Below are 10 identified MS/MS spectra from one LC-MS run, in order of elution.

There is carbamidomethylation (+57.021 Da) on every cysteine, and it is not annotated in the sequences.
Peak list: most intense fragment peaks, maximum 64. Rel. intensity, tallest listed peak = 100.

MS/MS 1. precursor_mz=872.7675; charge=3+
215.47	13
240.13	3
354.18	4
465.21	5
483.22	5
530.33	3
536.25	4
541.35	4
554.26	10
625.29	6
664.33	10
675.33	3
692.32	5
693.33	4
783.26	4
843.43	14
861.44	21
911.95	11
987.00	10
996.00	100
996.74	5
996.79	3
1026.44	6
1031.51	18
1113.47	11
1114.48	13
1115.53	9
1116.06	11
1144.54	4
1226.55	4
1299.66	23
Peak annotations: 675.33: y(7) | 843.43: y(9) +PA | 1299.66: y(14) | 861.44: y(18)(2+) | 911.95: y(19)(2+) +T | 996.00: y(21)(2+) +PA | 1031.51: y(22)(2+) +A | 483.22: b(6) | 554.26: b(7) +A | 625.29: b(8) +A | 987.00: y(21)-H2O(2+) | 465.21: b(6)-H2O | 536.25: b(7)-H2O | 240.13: int. PAA
Proposed sequence: AAEGGPAAPATPTSHPGSSKPAPSTGSAR picked at isotope +1, 0.90
Modified residues: none; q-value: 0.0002

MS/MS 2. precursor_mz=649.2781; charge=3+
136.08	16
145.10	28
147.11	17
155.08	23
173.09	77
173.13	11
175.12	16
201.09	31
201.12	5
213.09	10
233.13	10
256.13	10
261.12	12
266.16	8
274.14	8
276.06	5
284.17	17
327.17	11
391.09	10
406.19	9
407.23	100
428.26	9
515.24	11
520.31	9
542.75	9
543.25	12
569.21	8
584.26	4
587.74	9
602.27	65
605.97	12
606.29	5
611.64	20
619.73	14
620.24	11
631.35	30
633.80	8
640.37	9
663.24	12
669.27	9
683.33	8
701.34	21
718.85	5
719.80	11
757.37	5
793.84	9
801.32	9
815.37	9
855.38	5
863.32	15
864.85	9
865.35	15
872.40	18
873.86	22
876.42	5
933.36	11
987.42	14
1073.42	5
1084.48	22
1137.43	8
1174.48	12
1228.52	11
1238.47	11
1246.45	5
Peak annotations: 175.12: y(1) +R | 406.19: y(3) +CA | 543.25: y(4) +H | 933.36: y(7) +TCE | 1137.43: y(9) +GM(ox) | 569.21: y(9)(2+) | 1238.47: y(10) +T | 619.73: y(10)(2+) | 669.27: y(11)(2+) +V | 719.80: y(12)(2+) +T | 801.32: y(13)(2+) +Y | 173.09: b(2) +TA | 274.14: b(3) +T | 1073.42: y(9)-CH4SO | 1174.48: y(10)-CH4SO | 587.74: y(10)-CH4SO(2+) | 155.08: b(2)-H2O | 256.13: b(3)-H2O | 327.17: b(4)-H2O | 145.10: a(2) | 136.08: immonium Y
Proposed sequence: TATAYTVTGM(ox)TCEHCAR, 0.99
Modified residues: oxidation on M10; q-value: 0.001; Peptide ends: one end was not made by the enzyme

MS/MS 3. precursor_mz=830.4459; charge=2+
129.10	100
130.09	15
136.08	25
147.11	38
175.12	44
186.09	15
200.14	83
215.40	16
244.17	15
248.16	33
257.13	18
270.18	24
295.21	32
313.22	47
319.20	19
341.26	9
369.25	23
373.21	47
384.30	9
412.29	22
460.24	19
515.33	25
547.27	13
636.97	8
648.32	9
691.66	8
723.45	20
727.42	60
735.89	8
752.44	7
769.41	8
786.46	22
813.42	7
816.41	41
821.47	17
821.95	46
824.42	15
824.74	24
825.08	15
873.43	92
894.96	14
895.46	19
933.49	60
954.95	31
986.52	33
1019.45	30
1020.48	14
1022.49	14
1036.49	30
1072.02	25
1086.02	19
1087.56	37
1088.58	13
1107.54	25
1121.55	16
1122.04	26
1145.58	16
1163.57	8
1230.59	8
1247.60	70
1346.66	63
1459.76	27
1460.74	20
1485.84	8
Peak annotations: 147.11: y(1) +K | 373.21: y(3) +PE | 460.24: y(4) +S | 547.27: y(5) +S | 648.32: y(6) +T | 816.41: y(8) +PA | 873.43: y(9) +G | 986.52: y(10) +L | 1087.56: y(11) +T | 1247.60: y(12) +C | 1346.66: y(13) +V | 1459.76: y(14) +I | 200.14: b(2) +AK | 313.22: b(3) +I | 412.29: b(4) +V | 786.46: b(7) +CTL | 129.10: y(1)-H2O | 130.09: y(1)-NH3 | 295.21: b(3)-H2O | 384.30: a(4) | 341.26: int. KIV
Proposed sequence: AKIVCTLGPATSSPEK picked at isotope +1, 0.99
Modified residues: only the fixed ones; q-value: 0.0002

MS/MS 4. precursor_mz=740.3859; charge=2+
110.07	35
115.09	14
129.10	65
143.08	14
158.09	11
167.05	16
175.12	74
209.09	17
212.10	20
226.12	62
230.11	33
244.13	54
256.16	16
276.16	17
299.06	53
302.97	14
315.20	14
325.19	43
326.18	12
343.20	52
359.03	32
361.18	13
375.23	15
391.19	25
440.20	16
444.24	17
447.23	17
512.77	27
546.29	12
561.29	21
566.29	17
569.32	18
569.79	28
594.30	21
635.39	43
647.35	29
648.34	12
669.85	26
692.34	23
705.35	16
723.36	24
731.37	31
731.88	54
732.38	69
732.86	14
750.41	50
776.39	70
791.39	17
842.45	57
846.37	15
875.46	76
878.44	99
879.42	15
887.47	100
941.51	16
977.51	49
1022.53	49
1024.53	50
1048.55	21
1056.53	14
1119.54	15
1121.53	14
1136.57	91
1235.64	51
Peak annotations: 175.12: y(1) +R | 447.23: y(4) +SAN | 546.29: y(5) +V | 647.35: y(6) +T | 776.39: y(7) +E | 875.46: y(8) +V | 1022.53: y(9) +F | 1136.57: y(10) +N | 1235.64: y(11) +V | 244.13: b(2) +DK | 343.20: b(3) +V | 158.09: y(1)-NH3 | 1119.54: y(10)-NH3 | 226.12: b(2)-H2O | 325.19: b(3)-H2O | 315.20: a(3) | 731.37: precursor-NH3(2+)
Proposed sequence: DKVNFVETVSANR picked at isotope +1, 0.99
Modified residues: none; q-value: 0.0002

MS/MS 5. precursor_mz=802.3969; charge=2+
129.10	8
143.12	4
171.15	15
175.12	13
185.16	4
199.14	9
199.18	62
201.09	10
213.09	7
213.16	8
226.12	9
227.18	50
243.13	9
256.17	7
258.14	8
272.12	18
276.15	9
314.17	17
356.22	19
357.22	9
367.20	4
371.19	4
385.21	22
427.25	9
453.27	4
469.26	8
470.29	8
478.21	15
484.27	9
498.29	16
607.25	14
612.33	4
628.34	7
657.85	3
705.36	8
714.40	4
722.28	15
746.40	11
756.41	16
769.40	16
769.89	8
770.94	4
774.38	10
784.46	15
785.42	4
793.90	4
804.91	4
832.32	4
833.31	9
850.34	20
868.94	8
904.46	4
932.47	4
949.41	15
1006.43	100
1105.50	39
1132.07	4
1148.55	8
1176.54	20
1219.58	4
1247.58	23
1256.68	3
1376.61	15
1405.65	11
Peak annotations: 276.15: y(2) +EK | 478.21: y(4) +SD | 607.25: y(5) +E | 722.28: y(6) +D | 850.34: y(7) +Q | 949.41: y(8) +V | 1006.43: y(9) +G | 1105.50: y(10) +V | 1176.54: y(11) +A | 1247.58: y(12) +A | 1376.61: y(13) +E | 227.18: b(2) +LL | 356.22: b(3) +E | 427.25: b(4) +A | 498.29: b(5) +A | 129.10: y(1)-H2O | 258.14: y(2)-H2O | 832.32: y(7)-H2O | 833.31: y(7)-NH3 | 199.18: a(2) | 470.29: a(5) | 201.09: int. EA | 243.13: int. LE | 256.17: int. VGV | 272.12: int. EAA | 314.17: int. LEA | 371.19: int. EAAV | 385.21: int. LEAA
Proposed sequence: LLEAAVGVQDESDEK picked at isotope +1, 0.99
Modified residues: none; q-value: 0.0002

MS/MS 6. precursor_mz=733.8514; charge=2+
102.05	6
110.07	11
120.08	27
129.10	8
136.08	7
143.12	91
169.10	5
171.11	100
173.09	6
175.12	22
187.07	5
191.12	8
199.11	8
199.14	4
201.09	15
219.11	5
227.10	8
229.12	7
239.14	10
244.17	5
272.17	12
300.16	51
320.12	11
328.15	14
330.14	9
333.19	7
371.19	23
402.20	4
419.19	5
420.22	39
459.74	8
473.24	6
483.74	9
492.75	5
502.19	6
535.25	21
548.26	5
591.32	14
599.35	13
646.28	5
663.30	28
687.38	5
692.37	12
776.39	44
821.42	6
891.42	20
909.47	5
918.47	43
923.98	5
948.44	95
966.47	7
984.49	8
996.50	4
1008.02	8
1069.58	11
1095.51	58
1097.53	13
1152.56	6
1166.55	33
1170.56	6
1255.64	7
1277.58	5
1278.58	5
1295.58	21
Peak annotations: 175.12: y(1) +R | 333.19: y(3) +GT | 420.22: y(4) +S | 535.25: y(5) +D | 663.30: y(6) +Q | 776.39: y(7) +L | 891.42: y(8) +D | 948.44: y(9) +G | 1095.51: y(10) +F | 548.26: y(10)(2+) | 1166.55: y(11) +A | 1295.58: y(12) +E | 171.11: b(2) +AV | 300.16: b(3) +E | 371.19: b(4) +A | 646.28: y(6)-NH3 | 1277.58: y(12)-H2O | 143.12: a(2) | 173.09: int. EA-CO | 191.12: int. AF-CO | 201.09: int. EA | 219.11: int. AF | 229.12: int. VE | 320.12: int. FGD | 102.05: immonium E | 120.08: immonium F | 1278.58: y(12)-H2O M+1
Proposed sequence: AVEAFGDLQDSGTR picked at isotope +1, 0.99
Modified residues: none; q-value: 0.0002

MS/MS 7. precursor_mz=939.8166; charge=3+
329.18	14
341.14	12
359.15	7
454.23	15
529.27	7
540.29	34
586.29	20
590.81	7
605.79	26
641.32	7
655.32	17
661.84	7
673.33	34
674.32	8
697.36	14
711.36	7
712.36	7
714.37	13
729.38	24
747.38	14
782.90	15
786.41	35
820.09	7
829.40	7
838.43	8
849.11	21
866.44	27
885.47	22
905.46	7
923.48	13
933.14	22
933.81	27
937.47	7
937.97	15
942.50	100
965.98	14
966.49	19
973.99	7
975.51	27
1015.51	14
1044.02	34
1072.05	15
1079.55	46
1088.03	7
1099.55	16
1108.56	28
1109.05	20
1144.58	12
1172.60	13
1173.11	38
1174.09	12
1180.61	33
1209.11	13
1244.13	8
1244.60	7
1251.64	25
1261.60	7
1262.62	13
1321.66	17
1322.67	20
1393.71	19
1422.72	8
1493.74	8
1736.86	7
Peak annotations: 529.27: y(5) | 586.29: y(6) +G | 673.33: y(7) +S | 786.41: y(8) +L | 885.47: y(9) +V | 942.50: y(10) +G | 1079.55: y(11) +H | 540.29: y(11)(2+) | 1180.61: y(12) +T | 590.81: y(12)(2+) | 1251.64: y(13) +A | 1322.67: y(14) +A | 661.84: y(14)(2+) | 1393.71: y(15) +A | 697.36: y(15)(2+) | 975.51: y(21)(2+) | 1044.02: y(22)(2+) +H | 1108.56: y(23)(2+) +E | 1172.60: y(24)(2+) +K | 359.15: b(4) | 729.38: b(7) +LKE | 866.44: b(8) +H | 923.48: b(9) +G | 605.79: b(12)(2+) +ATD | 655.32: b(13)(2+) +V | 1422.72: b(14) +I | 1493.74: b(15) +A | 747.38: b(15)(2+) | 782.90: b(16)(2+) +A | 1736.86: b(18) +AT | 937.47: b(19)(2+) +H | 965.98: b(20)(2+) +G | 1015.51: b(21)(2+) +V | 1072.05: b(22)(2+) +L | 937.97: y(20)-H2O(2+) | 966.49: y(21)-H2O(2+) | 1099.55: y(23)-H2O(2+) | 341.14: b(4)-H2O | 454.23: b(5)-H2O | 711.36: b(7)-H2O | 712.36: b(7)-NH3 | 905.46: b(9)-H2O | 933.14: precursor-H2O(3+) | 1173.11: y(24)(2+) M+1
Proposed sequence: AAESLKEHGATDVIAAATHGVLSGPAADR picked at isotope +2, 0.99
Modified residues: none; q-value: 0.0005

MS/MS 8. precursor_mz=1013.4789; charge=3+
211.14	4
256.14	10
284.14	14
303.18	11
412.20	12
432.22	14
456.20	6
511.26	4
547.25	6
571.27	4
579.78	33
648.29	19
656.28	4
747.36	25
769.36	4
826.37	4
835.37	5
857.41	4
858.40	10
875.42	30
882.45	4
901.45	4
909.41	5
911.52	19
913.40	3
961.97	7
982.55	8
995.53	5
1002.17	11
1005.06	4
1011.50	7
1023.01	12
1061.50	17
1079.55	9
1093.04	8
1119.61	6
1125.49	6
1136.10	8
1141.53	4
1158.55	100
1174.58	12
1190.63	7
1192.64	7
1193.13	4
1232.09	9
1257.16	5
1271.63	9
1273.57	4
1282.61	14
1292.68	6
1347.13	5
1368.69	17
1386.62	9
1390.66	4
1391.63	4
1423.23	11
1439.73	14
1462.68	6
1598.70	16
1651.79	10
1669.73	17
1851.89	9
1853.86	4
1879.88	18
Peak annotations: 303.18: y(2) +QR | 432.22: y(3) +E | 547.25: y(4) +D | 648.29: y(5) +T | 747.36: y(6) +V | 875.42: y(7) +Q | 1061.50: y(8) +W | 1158.55: y(9) +P | 579.78: y(9)(2+) | 1271.63: y(10) +L | 1368.69: y(11) +P | 1439.73: y(12) +A | 961.97: y(16)(2+) | 1011.50: y(17)(2+) +V | 1093.04: y(18)(2+) +Y | 1174.58: y(19)(2+) +Y | 1232.09: y(20)(2+) +D | 1282.61: y(21)(2+) +T | 1347.13: y(22)(2+) +E | 1462.68: y(25)(2+) +GSS | 1386.62: b(12) | 1598.70: b(14) +PD | 1669.73: b(15) +A | 835.37: b(15)(2+) | 1879.88: b(17) +PL | 857.41: y(7)-H2O | 858.40: y(7)-NH3 | 1141.53: y(9)-NH3 | 571.27: y(9)-NH3(2+) | 769.36: y(13)-NH3(2+) | 456.20: b(5)-H2O | 826.37: b(15)-H2O(2+) | 1851.89: a(17) | 211.14: int. PL | 256.14: int. PW-CO | 284.14: int. PW | 412.20: int. PWQ | 511.26: int. PWQV
Proposed sequence: LGSSETDYYVRDPDAPLPWQVTDEQR picked at isotope +1, 0.99
Modified residues: none; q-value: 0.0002

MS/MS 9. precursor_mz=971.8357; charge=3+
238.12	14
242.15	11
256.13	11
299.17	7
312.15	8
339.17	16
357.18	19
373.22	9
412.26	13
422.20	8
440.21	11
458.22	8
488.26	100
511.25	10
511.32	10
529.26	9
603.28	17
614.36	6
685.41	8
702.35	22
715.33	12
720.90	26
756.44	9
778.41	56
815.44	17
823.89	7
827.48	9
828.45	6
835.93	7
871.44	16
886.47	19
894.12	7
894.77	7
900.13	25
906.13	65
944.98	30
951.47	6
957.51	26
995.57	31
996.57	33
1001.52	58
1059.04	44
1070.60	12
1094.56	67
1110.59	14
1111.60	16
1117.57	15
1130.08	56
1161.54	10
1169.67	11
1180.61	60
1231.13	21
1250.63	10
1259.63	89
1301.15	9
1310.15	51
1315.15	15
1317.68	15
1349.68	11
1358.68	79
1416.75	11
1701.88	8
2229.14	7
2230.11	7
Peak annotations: 373.22: y(3) +TPR | 614.36: y(6) +AAV | 756.44: y(8) +AA | 827.48: y(9) +A | 995.57: y(11) +PA | 1110.59: y(12) +D | 1250.63: y(24)(2+) | 242.15: b(3) +LGA | 412.26: b(5) +VA | 511.32: b(6) +V | 299.17: y(6)-NH3(2+) | 996.57: y(11) M+1 | 1111.60: y(12) M+1
Proposed sequence: LGAVAVPVDVDLDTYCIDPAAAAAAVTPR picked at isotope +2, 0.90
Modified residues: only the fixed ones; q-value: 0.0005

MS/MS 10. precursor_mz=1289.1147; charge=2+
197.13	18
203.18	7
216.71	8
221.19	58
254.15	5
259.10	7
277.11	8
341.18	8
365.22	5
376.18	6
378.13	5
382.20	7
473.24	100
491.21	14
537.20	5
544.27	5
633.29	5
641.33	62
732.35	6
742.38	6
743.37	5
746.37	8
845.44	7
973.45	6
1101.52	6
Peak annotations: 277.11: y(4) | 376.18: y(5) +V | 473.24: y(6) +P | 544.27: y(7) +A | 641.33: y(8) +P | 742.38: y(9) +T | 973.45: y(12) +GSS | 1101.52: y(14) +GA | 845.44: b(8) | 259.10: y(4)-H2O | 197.13: int. PV | 254.15: int. PVG | 341.18: int. PVGS | 365.22: int. PAPV | 378.13: int. DDF | 491.21: int. DDFI
Proposed sequence: LVDDFIAALDNSAEGAGSSTPAPVGSGG picked at isotope +2, 0.85; or something else, 0.15
Modified residues: none; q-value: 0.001

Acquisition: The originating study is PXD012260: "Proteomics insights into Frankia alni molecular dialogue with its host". The biological material was derived from Frankia alni ACN14a. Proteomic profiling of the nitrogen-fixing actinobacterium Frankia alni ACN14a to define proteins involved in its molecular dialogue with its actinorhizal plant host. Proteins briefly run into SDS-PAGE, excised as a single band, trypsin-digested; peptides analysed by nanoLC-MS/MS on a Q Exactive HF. The sample: strain: ACN14a. Proteolytic enzyme: trypsin.